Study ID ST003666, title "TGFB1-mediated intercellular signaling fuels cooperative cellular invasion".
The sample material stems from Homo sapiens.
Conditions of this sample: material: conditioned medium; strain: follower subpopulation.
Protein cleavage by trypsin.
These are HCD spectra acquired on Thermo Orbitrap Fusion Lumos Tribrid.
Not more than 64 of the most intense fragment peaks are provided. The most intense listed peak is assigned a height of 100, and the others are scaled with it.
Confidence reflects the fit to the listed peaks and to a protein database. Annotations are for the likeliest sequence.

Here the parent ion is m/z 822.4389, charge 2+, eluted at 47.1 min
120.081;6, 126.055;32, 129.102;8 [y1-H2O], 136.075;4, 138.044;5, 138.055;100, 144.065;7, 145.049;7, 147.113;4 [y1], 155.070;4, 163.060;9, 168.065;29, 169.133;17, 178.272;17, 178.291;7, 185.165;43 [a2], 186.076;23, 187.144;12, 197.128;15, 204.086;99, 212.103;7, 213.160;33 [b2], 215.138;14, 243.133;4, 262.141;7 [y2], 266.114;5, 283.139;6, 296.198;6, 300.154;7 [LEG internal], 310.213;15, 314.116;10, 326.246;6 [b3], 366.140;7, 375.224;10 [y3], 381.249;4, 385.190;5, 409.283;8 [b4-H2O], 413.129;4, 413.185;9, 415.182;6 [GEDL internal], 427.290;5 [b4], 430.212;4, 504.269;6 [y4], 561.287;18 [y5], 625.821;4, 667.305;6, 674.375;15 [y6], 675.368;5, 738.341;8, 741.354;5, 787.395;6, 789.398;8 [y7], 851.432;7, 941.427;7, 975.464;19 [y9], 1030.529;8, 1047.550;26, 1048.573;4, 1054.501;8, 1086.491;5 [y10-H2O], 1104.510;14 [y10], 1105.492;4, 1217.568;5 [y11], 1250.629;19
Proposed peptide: LVLTLEGEDLGELDK
Match confidence: almost certain
Calculated monoisotopic mass: 1642.8665 Da
Error: -2.0 ppm
Bond coverage: 12 of 14
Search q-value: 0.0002
Protein: Calsyntenin-1 (CLSTN1, O94985)
Position in protein: 586-600
Protein's organism: Homo sapiens
Precursor neutral mass: 1642.863 Da
Residues whose order the peaks leave open: L1-V2, G7-E8